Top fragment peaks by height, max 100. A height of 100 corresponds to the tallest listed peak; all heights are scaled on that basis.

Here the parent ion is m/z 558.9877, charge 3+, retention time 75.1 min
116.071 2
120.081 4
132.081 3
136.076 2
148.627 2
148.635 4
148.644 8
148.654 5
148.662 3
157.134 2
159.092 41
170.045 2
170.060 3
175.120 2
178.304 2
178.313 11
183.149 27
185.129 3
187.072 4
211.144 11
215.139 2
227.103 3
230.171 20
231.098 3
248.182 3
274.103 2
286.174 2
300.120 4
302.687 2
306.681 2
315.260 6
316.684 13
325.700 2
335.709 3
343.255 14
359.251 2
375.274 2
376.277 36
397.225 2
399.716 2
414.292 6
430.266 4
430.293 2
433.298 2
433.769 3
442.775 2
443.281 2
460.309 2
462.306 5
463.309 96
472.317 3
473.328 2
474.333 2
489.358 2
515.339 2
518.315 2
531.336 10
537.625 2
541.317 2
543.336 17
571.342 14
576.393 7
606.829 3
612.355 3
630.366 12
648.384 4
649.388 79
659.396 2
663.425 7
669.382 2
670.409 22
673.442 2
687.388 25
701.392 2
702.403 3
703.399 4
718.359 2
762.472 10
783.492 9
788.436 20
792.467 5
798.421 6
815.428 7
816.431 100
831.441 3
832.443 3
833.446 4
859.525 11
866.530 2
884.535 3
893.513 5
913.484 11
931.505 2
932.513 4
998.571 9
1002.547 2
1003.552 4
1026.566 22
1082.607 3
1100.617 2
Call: (+229.16)-IAESGEPLWSK(+229.16)
Posterior probability: 99%
Could also be: none
Modifications: a TMT 6/10/11-plex tag on the N-terminus and a TMT 6/10/11-plex tag on K11
Elemental formula: C71[13C]8H125N15[15N]2O22
Intensity explained: 71%
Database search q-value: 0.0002
Measured neutral mass: 1673.941 Da
Annotated peaks: Imm-W at 159.092, int. PL-CO at 183.149, int. GE at 187.072, int. PL at 211.144, int. EP at 227.103, tag ion at 230.171, int. ESG at 274.103, a1 at 315.260, y3-NH3(2+) at 316.684, b1 at 343.255, y1-NH3 at 359.251, y1 at 376.277, int. PLW at 397.225, b2 at 414.292, y5(2+) at 430.266, y2 at 463.309, a3 at 515.339, b3 at 543.336, b4-H2O at 612.355, b4 at 630.366, y3 at 649.388, a5 at 659.396, b5-H2O at 669.382, b5 at 687.388, y4 at 762.472, a6 at 788.436, b6-H2O at 798.421, b6 at 816.431, y5 at 859.525, b7 at 913.484, a8 at 998.571, b8 at 1026.566

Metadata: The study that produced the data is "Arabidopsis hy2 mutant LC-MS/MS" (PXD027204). The specimen is from Arabidopsis thaliana. The sample: strain: Col-4; material: seedlings; genotype: wild type; medium: half-strength Murashige and Skoog, 1% sucrose, agar; fraction: 5. Enzyme used for proteolysis: trypsin. MS instrument: Orbitrap Fusion Lumos | fragmentation: HCD.